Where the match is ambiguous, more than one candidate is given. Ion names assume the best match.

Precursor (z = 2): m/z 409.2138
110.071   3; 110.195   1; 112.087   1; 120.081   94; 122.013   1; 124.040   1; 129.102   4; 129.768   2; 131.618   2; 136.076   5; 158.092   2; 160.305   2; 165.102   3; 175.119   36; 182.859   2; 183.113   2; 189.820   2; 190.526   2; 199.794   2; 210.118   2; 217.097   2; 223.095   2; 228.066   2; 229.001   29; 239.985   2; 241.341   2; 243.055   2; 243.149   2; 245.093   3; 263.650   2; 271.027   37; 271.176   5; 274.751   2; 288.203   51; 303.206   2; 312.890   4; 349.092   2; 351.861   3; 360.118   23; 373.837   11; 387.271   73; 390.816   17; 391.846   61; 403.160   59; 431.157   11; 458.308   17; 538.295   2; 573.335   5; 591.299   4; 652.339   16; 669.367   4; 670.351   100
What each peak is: 112.087: imm. R-NH3, 120.081: imm. F, 158.092: y1-NH3, 175.119: y1, 217.097: a2, 228.066: b2-NH3, 245.093: b2, 271.176: y2-NH3, 288.203: y2, 360.118: b3, 387.271: y3, 403.160: a4, 431.157: b4, 458.308: y4, 573.335: y5, 652.339: y6-H2O, 670.351: y6
Best hit: FN(-nh3)DAVIR
ID confidence: likely
Precursor neutral mass: 816.413 Da

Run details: Proteins were proteolysed with trypsin. The mass spectrometer was Orbitrap Fusion Lumos. Note that fragments of known charge are reported as if singly charged.